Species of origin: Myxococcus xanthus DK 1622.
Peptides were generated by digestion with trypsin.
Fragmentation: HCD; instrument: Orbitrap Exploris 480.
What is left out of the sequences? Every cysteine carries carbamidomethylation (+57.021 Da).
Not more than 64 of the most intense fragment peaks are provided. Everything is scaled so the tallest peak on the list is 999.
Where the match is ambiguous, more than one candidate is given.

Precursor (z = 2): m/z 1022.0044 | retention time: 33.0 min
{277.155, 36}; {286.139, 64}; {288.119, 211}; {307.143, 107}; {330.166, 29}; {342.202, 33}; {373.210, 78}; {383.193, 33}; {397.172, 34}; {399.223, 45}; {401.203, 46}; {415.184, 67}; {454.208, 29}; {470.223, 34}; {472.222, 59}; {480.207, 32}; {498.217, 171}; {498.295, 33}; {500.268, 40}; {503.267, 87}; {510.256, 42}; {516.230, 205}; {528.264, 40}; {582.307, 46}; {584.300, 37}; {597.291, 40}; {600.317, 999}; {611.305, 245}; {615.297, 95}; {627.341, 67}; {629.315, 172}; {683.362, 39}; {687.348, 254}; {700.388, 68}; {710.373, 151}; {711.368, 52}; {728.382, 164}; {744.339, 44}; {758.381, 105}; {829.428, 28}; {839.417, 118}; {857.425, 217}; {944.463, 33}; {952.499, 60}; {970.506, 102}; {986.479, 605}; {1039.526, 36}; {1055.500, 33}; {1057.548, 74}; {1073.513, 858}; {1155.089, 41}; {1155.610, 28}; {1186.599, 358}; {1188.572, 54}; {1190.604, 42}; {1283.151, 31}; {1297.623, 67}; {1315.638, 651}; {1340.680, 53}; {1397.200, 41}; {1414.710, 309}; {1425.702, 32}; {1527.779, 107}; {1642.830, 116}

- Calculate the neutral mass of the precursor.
  Result 2041.994 Da; calc: (m/z − 1.00728) × 2.

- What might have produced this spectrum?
  TEGLDLVEISPMASPPVCK [90%]

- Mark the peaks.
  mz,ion
600.317,y5
1073.513,y10
1315.638,y12
986.479,y9
1186.599,y11
1414.710,y13
687.348,y6
611.305,b6-H2O
857.425,b8
288.119,b3
516.230,b5
629.315,b6
498.217,b5-H2O
728.382,b7
710.373,b7-H2O
839.417,b8-H2O
1642.830,y15
1527.779,y14
307.143,y2
758.381,y7
970.506,b9
503.267,y4
373.210,a4
1057.548,b10
700.388,a7
415.184,EGLD internal
1297.623,y12-H2O
286.139,GLD internal
952.499,b9-H2O
401.203,b4
399.223,GLDL internal
1039.526,b10-H2O
1055.500,y10-H2O
383.193,b4-H2O
342.202,LDL internal
1425.702,b14-H2O
330.166,EIS internal
829.428,a8

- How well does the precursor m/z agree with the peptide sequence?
  Computed m/z 1022.0105, giving -6.0 ppm error.

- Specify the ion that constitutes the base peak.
  For m/z 600.317, the assignment is y5: the last 5 residues (PPVCK), charge 1+.

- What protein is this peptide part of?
  Translation initiation factor IF-3 (infC, Q1DES4), residues 50 to 68.

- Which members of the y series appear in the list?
  y2, y4, y5, y6, y7, y9, y10, y11, y12, y13, y14 and y15.